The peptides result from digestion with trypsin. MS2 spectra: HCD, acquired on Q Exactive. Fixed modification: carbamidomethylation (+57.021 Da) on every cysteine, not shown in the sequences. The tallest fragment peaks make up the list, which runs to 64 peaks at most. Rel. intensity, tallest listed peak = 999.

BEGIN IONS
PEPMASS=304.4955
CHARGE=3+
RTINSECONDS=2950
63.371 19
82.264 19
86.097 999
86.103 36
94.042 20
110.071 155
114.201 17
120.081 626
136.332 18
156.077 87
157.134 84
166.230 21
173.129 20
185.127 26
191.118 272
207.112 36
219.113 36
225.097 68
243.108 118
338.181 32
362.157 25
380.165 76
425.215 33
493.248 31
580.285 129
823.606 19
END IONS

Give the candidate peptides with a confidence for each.
LAFSLHSH
Confidence in the match: firm, 99%

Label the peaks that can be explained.
86.097	imm(L/I)
110.071	imm(H)
120.081	imm(F)
156.077	y1
157.134	a2
185.127	b2
191.118	int(AF-CO)
219.113	int(AF)
225.097	y2-H2O
243.108	y2
338.181	int(SLH)
362.157	y3-H2O
380.165	y3
425.215	int(SLHS)
493.248	y4
580.285	y5